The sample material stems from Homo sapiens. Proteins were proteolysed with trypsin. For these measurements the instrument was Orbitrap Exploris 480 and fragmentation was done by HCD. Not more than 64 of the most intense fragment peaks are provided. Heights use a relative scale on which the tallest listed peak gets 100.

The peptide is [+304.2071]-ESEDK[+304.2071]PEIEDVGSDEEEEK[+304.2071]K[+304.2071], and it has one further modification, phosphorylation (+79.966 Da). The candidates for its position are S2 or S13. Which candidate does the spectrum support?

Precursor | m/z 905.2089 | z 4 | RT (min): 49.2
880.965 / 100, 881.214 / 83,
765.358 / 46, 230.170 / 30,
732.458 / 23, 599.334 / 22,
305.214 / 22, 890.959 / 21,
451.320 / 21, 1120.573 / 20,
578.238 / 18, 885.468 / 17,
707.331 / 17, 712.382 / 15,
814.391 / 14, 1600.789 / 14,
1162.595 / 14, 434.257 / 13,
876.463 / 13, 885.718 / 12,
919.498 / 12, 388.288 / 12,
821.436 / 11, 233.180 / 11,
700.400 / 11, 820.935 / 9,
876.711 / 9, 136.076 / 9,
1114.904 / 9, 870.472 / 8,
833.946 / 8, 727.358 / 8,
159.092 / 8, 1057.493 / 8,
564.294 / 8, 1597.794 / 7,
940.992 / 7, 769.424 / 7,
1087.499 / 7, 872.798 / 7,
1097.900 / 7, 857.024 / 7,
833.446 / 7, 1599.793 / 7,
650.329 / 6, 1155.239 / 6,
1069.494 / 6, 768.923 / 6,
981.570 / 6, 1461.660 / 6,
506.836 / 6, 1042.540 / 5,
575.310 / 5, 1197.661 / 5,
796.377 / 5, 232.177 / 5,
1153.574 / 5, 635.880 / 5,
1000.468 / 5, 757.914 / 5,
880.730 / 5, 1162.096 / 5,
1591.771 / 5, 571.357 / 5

The peptide is [+304.2071]-ESEDK[+304.2071]PEIEDVGS[+79.9663]DEEEEK[+304.2071]K[+304.2071], with the modification on S13. S13 fits b5^2 at 599.334, b4 at 765.358 and b10^2 at 890.959; the alternative, S2, fails to.

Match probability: 0.99
Fragment annotation:
b4 765.358
b5^2 599.334
cleaved tag 305.214
b10^2 890.959
y1 451.320
b7^2 712.382
b1 434.257
y9-98^2+i 821.436
y6^2 700.400
y9-98^2 820.935
y10-98^2 870.472
b9^2+i 833.946
b8^2+i 769.424
b9^2 833.446
b3 650.329
b8^2 768.923
y3^2 506.836
b5 1197.661
y5^2 635.880
y7^2 757.914
y15-98^2 1162.096
y4^2 571.357